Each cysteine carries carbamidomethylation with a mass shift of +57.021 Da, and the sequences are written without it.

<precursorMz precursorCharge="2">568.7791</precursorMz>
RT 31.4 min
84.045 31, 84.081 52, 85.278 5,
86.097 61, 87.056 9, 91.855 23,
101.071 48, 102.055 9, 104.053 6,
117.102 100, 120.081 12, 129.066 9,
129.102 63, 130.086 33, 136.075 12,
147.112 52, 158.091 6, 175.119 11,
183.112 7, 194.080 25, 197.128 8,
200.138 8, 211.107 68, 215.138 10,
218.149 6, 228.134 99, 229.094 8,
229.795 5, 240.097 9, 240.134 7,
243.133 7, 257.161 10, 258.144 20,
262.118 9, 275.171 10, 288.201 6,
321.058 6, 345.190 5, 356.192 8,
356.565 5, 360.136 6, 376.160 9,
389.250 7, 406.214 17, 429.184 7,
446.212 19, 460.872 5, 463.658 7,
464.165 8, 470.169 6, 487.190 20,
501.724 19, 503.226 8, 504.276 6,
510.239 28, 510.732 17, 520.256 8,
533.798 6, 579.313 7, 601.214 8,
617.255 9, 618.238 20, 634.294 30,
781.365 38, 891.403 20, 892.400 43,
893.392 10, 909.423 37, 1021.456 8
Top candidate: VQQFNNMQK
Reliability: firm, 99%
Lower-ranked matches: none close
Share of listed intensity explained: 56%
Bonds covered: 7 of 8
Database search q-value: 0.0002
Protein match: Inclusion body clearance protein IML2 (IML2, P47031)
Residues: 555-563
Species: Saccharomyces cerevisiae
Residues the ladder does not order: V1-Q2
Peak identities: [(147.11, "y1"), (275.17, "y2"), (406.21, "y3"), (520.26, "y4"), (634.29, "y5"), (781.37, "y6"), (909.42, "y7"), (228.13, "b2"), (356.19, "b3"), (129.10, "y1-H2O"), (130.09, "y1-NH3"), (257.16, "y2-H2O"), (258.14, "y2-NH3"), (503.23, "y4-NH3"), (892.40, "y7-NH3"), (510.73, "y8-NH3 2+"), (211.11, "b2-NH3"), (200.14, "a2"), (360.14, "internal-NNM"), (376.16, "internal-FNN"), (84.05, "Imm-Q-NH3"), (84.08, "Imm-K-NH3"), (87.06, "Imm-N"), (101.07, "Imm-Q"), (104.05, "Imm-M"), (120.08, "Imm-F")]

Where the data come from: Organism: Saccharomyces cerevisiae. Conditions of this sample: strain: S288c (ATCC 204508); material: tryptic digest of whole cells with spiked-in protein digests; spike-in mixture: sample 1. Protease: trypsin. Instrument = Q Exactive; fragmentation = HCD.